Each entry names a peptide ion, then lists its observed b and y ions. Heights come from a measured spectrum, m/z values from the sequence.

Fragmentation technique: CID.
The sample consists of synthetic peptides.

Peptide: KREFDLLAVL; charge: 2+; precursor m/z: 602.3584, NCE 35
Mz=231.170 | intensity=400 | assignment=y2
Mz=285.203 | intensity=100 | assignment=b2
Mz=414.246 | intensity=300 | assignment=b3
Mz=451.758 | intensity=900 | assignment=b7^2+
Mz=487.277 | intensity=4500 | assignment=b8^2+
Mz=528.376 | intensity=700 | assignment=y5
Mz=536.811 | intensity=10000 | assignment=b9^2+
Mz=561.314 | intensity=200 | assignment=b4
Mz=676.341 | intensity=600 | assignment=b5
Mz=789.425 | intensity=400 | assignment=b6
Mz=790.471 | intensity=200 | assignment=y7
Mz=902.509 | intensity=1000 | assignment=b7
Mz=973.547 | intensity=1400 | assignment=b8

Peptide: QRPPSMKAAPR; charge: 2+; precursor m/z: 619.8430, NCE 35
Mz=272.172 | intensity=500 | assignment=y2
Mz=285.167 | intensity=2600 | assignment=b2
Mz=343.209 | intensity=100 | assignment=y3
Mz=414.246 | intensity=400 | assignment=y4
Mz=429.237 | intensity=200 | assignment=y8^2+
Mz=448.742 | intensity=300 | assignment=b8^2+
Mz=477.763 | intensity=1500 | assignment=y9^2+
Mz=532.787 | intensity=300 | assignment=b10^2+
Mz=542.341 | intensity=500 | assignment=y5
Mz=566.305 | intensity=500 | assignment=b5
Mz=697.345 | intensity=100 | assignment=b6
Mz=760.413 | intensity=100 | assignment=y7
Mz=825.440 | intensity=400 | assignment=b7
Mz=857.466 | intensity=300 | assignment=y8
Mz=896.477 | intensity=400 | assignment=b8
Mz=954.519 | intensity=10000 | assignment=y9
Mz=967.514 | intensity=1200 | assignment=b9
Mz=1064.567 | intensity=300 | assignment=b10

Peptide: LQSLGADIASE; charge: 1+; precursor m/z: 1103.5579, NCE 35
Mz=329.182 | intensity=300 | assignment=b3
Mz=419.214 | intensity=100 | assignment=y4
Mz=442.266 | intensity=600 | assignment=b4
Mz=534.241 | intensity=400 | assignment=y5
Mz=570.325 | intensity=900 | assignment=b6
Mz=605.278 | intensity=300 | assignment=y6
Mz=662.299 | intensity=2200 | assignment=y7
Mz=685.352 | intensity=4199 | assignment=b7
Mz=775.383 | intensity=4299 | assignment=y8
Mz=798.436 | intensity=10000 | assignment=b8
Mz=862.415 | intensity=9502 | assignment=y9
Mz=869.473 | intensity=9702 | assignment=b9
Mz=956.505 | intensity=5698 | assignment=b10
Mz=990.474 | intensity=1100 | assignment=y10

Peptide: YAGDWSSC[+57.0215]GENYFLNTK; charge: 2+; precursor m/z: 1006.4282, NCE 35
Mz=362.203 | intensity=2700 | assignment=y3
Mz=407.156 | intensity=1600 | assignment=b4
Mz=475.287 | intensity=3799 | assignment=y4
Mz=514.756 | intensity=100 | assignment=y8^2+
Mz=593.235 | intensity=2400 | assignment=b5
Mz=622.356 | intensity=6001 | assignment=y5
Mz=623.282 | intensity=2200 | assignment=y10^2+
Mz=666.798 | intensity=200 | assignment=y11^2+
Mz=680.267 | intensity=1400 | assignment=b6
Mz=710.314 | intensity=200 | assignment=y12^2+
Mz=767.299 | intensity=1000 | assignment=b7
Mz=785.419 | intensity=3301 | assignment=y6
Mz=803.354 | intensity=2700 | assignment=y13^2+
Mz=860.867 | intensity=100 | assignment=y14^2+
Mz=889.378 | intensity=2200 | assignment=y15^2+
Mz=899.462 | intensity=4600 | assignment=y7
Mz=924.896 | intensity=1100 | assignment=y16^2+
Mz=927.330 | intensity=1500 | assignment=b8
Mz=984.352 | intensity=800 | assignment=b9
Mz=1028.505 | intensity=1400 | assignment=y8
Mz=1085.526 | intensity=6899 | assignment=y9
Mz=1113.394 | intensity=1600 | assignment=b10
Mz=1227.437 | intensity=1700 | assignment=b11
Mz=1245.557 | intensity=5601 | assignment=y10
Mz=1332.589 | intensity=8198 | assignment=y11
Mz=1390.500 | intensity=2200 | assignment=b12
Mz=1419.621 | intensity=10000 | assignment=y12
Mz=1537.569 | intensity=1500 | assignment=b13
Mz=1605.700 | intensity=2400 | assignment=y13
Mz=1650.653 | intensity=1600 | assignment=b14
Mz=1720.727 | intensity=200 | assignment=y14
Mz=1764.696 | intensity=700 | assignment=b15
Mz=1777.749 | intensity=300 | assignment=y15
Mz=1848.786 | intensity=300 | assignment=y16
Mz=1865.744 | intensity=300 | assignment=b16

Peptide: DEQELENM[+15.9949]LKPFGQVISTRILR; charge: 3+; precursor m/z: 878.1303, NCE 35
Mz=373.135 | intensity=870 | assignment=b3
Mz=502.178 | intensity=1740 | assignment=b4
Mz=571.854 | intensity=435 | assignment=y10^2+
Mz=615.262 | intensity=870 | assignment=b5
Mz=693.914 | intensity=10000 | assignment=y12^2+
Mz=744.305 | intensity=870 | assignment=b6
Mz=745.468 | intensity=435 | assignment=y6
Mz=757.962 | intensity=2174 | assignment=y13^2+
Mz=814.504 | intensity=4783 | assignment=y14^2+
Mz=887.919 | intensity=870 | assignment=b15^2+
Mz=945.043 | intensity=7393 | assignment=y16^2+
Mz=1005.383 | intensity=435 | assignment=b8
Mz=1009.564 | intensity=6958 | assignment=y17^2+
Mz=1066.106 | intensity=4783 | assignment=y18^2+
Mz=1118.467 | intensity=435 | assignment=b9
Mz=1130.628 | intensity=3044 | assignment=y19^2+
Mz=1194.657 | intensity=870 | assignment=y20^2+
Mz=1229.636 | intensity=870 | assignment=b21^2+

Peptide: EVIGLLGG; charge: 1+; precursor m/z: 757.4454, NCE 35
Mz=342.202 | intensity=200 | assignment=b3
Mz=399.224 | intensity=900 | assignment=b4
Mz=416.250 | intensity=600 | assignment=y5
Mz=512.308 | intensity=4299 | assignment=b5
Mz=529.334 | intensity=2100 | assignment=y6
Mz=625.392 | intensity=10000 | assignment=b6
Mz=682.413 | intensity=4299 | assignment=b7

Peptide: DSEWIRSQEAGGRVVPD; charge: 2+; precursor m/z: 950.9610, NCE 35
Mz=642.357 | intensity=100 | assignment=y6
Mz=699.378 | intensity=200 | assignment=y7
Mz=736.847 | intensity=300 | assignment=b13^2+
Mz=770.416 | intensity=1000 | assignment=y8
Mz=785.410 | intensity=1700 | assignment=y14^2+
Mz=786.382 | intensity=900 | assignment=b14^2+
Mz=787.373 | intensity=400 | assignment=b6
Mz=835.916 | intensity=2700 | assignment=b15^2+
Mz=849.932 | intensity=100 | assignment=y15^2+
Mz=884.442 | intensity=1801 | assignment=b16^2+
Mz=893.448 | intensity=10000 | assignment=y16^2+
Mz=899.458 | intensity=200 | assignment=y9
Mz=1002.464 | intensity=100 | assignment=b8
Mz=1114.549 | intensity=700 | assignment=y11
Mz=1131.506 | intensity=600 | assignment=b9
Mz=1202.544 | intensity=200 | assignment=b10

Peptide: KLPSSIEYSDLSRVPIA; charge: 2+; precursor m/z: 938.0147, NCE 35
Mz=300.192 | intensity=2300 | assignment=y3
Mz=339.239 | intensity=400 | assignment=b3
Mz=399.260 | intensity=800 | assignment=y4
Mz=426.271 | intensity=300 | assignment=b4
Mz=479.272 | intensity=100 | assignment=y9^2+
Mz=503.266 | intensity=200 | assignment=b9^2+
Mz=513.303 | intensity=200 | assignment=b5
Mz=555.361 | intensity=4299 | assignment=y5
Mz=560.780 | intensity=200 | assignment=b10^2+
Mz=617.322 | intensity=100 | assignment=b11^2+
Mz=625.325 | intensity=100 | assignment=y11^2+
Mz=626.387 | intensity=1000 | assignment=b6
Mz=642.393 | intensity=2400 | assignment=y6
Mz=681.867 | intensity=200 | assignment=y12^2+
Mz=725.383 | intensity=500 | assignment=y13^2+
Mz=738.888 | intensity=1801 | assignment=b13^2+
Mz=755.430 | intensity=5698 | assignment=b7
Mz=788.422 | intensity=6802 | assignment=b14^2+
Mz=817.425 | intensity=8701 | assignment=y15^2+
Mz=836.949 | intensity=2000 | assignment=b15^2+
Mz=870.504 | intensity=2200 | assignment=y8
Mz=873.967 | intensity=1899 | assignment=y16^2+
Mz=893.491 | intensity=10000 | assignment=b16^2+
Mz=918.493 | intensity=900 | assignment=b8
Mz=957.536 | intensity=2900 | assignment=y9
Mz=1005.525 | intensity=600 | assignment=b9
Mz=1120.552 | intensity=6699 | assignment=b10
Mz=1233.636 | intensity=900 | assignment=b11
Mz=1249.642 | intensity=4800 | assignment=y11
Mz=1320.668 | intensity=500 | assignment=b12
Mz=1362.726 | intensity=1400 | assignment=y12
Mz=1449.758 | intensity=900 | assignment=y13
Mz=1476.769 | intensity=800 | assignment=b13
Mz=1536.790 | intensity=500 | assignment=y14
Mz=1575.838 | intensity=3899 | assignment=b14
Mz=1633.843 | intensity=4399 | assignment=y15
Mz=1746.927 | intensity=200 | assignment=y16